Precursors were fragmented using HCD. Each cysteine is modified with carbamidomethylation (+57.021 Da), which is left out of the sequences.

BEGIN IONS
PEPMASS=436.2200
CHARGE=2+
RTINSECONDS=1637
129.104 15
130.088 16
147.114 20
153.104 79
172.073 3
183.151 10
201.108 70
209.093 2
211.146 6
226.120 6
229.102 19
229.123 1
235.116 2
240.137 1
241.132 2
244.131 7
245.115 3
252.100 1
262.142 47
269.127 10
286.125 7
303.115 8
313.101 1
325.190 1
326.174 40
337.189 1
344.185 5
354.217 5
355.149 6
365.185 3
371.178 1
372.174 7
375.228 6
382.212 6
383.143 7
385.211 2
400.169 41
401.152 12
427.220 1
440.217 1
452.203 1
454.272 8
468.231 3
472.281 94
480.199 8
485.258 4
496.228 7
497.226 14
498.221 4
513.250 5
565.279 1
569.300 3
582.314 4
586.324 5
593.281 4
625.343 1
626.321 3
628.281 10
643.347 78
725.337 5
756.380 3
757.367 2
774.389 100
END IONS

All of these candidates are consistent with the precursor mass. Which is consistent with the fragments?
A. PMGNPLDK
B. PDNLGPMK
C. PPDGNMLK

A. Matched ions (b and y): 12 for A, 5 for B and 3 for C.

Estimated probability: 0.90
Annotated peaks: y1 147.114; y2 262.142; y3 375.228; y4 472.281; y5 586.324; y6 643.347; y7 774.389; b2 229.102; b3 286.125; b4 400.169; b5 497.226; b7 725.337; y1-H2O 129.104; y1-NH3 130.088; y2-H2O 244.131; y2-NH3 245.115; y4-H2O 454.272; y5-NH3 569.300; y6-NH3 626.321; y7-H2O 756.380; y7-NH3 757.367; b4-NH3 383.143; b5-NH3 480.199; b6-NH3 593.281; a2 201.108; a4 372.174; prec-H2O 2+ 427.220; internal-GN 172.073; internal-PL-CO 183.151; internal-PL 211.146; internal-GNP 269.127; internal-MGN 303.115; internal-NPL 325.190; internal-PLD 326.174; internal-GNPL 382.212; internal-NPLD 440.217